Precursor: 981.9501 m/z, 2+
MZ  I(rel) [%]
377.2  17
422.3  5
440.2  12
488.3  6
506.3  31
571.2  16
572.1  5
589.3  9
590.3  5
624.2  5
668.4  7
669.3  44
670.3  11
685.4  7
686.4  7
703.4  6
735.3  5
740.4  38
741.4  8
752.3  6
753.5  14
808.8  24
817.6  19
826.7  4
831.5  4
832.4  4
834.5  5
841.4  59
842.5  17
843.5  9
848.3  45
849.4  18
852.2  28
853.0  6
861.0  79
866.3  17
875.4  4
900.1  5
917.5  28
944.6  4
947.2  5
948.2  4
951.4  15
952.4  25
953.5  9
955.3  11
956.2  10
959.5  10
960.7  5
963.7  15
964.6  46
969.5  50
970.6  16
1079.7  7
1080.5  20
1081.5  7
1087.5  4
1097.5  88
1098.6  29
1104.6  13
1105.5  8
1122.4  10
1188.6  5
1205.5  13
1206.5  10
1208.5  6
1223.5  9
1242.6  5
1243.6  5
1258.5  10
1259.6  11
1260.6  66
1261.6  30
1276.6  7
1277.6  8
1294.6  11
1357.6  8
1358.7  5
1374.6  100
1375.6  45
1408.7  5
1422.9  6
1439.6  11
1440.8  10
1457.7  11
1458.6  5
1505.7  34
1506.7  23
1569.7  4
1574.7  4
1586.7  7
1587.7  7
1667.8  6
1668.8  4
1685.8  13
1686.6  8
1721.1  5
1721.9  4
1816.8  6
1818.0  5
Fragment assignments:
377.2 → y3
440.2 → b4-H2O
488.3 → y4-H2O
506.3 → y4
571.2 → b5-H2O
589.3 → b5
669.3 → y5
670.3 → y5 13C
685.4 → b6-H2O
703.4 → b6
740.4 → y6
741.4 → y6 13C
753.5 → y12(2+)
817.6 → y13(2+)
841.4 → y7
842.5 → y7 13C
848.3 → b7-H2O
861.0 → y14(2+)
866.3 → b7
917.5 → y15(2+)
951.4 → y8-H2O
952.4 → y8-NH3
953.5 → y8-NH3 13C
969.5 → y8
970.6 → y8 13C
1080.5 → y9-NH3
1081.5 → y9-NH3 13C
1097.5 → y9
1098.6 → y9 13C
1122.4 → b9
1205.5 → b10-H2O
1223.5 → b10
1242.6 → y10-H2O
1243.6 → y10-NH3
1260.6 → y10
1261.6 → y10 13C
1276.6 → b11-H2O
1277.6 → b11-NH3
1294.6 → b11
1357.6 → y11-NH3
1358.7 → y11-NH3 13C
1374.6 → y11
1375.6 → y11 13C
1439.6 → b12-H2O
1440.8 → b12-H2O 13C
1457.7 → b12
1458.6 → b12 13C
1505.7 → y12
1506.7 → y12 13C
1569.7 → b13-NH3
1586.7 → b13
1587.7 → b13 13C
1667.8 → b14-H2O
1685.8 → b14
1686.6 → b14 13C
Candidate: EISQMNYQQTAYEVMK
Confidence: confident
Modified residues: none
Backbone bonds with an ion: 14 of 15
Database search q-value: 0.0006

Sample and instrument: Sample conditions: medium: YCFA medium. The proteins were cleaved with trypsin. Fragment ions were generated by CID. Fragment tolerance: 0.5 m/z.